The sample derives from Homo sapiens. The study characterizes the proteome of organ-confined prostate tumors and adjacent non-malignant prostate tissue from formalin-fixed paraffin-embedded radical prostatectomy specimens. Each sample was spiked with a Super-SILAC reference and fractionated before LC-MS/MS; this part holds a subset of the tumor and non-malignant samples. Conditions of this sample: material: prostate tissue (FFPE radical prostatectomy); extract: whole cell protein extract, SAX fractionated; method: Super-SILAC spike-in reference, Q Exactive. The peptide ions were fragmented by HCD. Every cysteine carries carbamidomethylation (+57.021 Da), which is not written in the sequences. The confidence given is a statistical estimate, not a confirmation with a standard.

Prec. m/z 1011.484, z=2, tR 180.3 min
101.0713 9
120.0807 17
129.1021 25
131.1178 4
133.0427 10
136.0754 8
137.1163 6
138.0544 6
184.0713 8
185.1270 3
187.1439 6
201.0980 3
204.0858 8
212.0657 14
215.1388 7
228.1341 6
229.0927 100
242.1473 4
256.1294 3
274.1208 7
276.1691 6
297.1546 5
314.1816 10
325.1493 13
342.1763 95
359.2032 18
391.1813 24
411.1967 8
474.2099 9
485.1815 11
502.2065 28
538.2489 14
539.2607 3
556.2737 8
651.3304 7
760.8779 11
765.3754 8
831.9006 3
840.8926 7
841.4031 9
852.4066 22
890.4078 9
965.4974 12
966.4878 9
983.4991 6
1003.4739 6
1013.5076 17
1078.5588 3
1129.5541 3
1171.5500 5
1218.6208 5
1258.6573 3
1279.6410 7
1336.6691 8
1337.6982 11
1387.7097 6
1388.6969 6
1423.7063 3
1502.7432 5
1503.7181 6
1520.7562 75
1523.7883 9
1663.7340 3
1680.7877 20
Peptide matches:
1. NNLCPSGSNIISNLFKED (prob. 99%)
Modifications: only the fixed ones; Formula: C85H136N24O31S; Theoretical neutral mass: 2020.9524 Da; Backbone bonds with an ion: 12 of 17; Protein: CD81 antigen (CD81, P60033); Observed mass: 2020.953 Da; Residues whose order the peaks leave open: S8-I10, K16-D18
Labelled peaks:
m/z 120.0807: imm. F
m/z 133.0427: imm. C(cam)
m/z 201.0980: a2
m/z 212.0657: b2-NH3
m/z 228.1341: int. NL
m/z 229.0927: b2
m/z 274.1208: int. LC
m/z 276.1691: int. FK
m/z 314.1816: a3
m/z 325.1493: b3-NH3
m/z 342.1763: b3
m/z 391.1813: y3
m/z 474.2099: a4
m/z 485.1815: b4-NH3
m/z 502.2065: b4
m/z 538.2489: y4
m/z 556.2737: int. PSGSNI
m/z 651.3304: y5
m/z 760.8779: y14++
m/z 765.3754: y6
m/z 840.8926: y15++
m/z 852.4066: y7
m/z 965.4974: y8
m/z 1279.6410: y11
m/z 1336.6691: y12
m/z 1423.7063: y13
m/z 1502.7432: y14-H2O
m/z 1503.7181: y14-NH3
m/z 1520.7562: y14
m/z 1680.7877: y15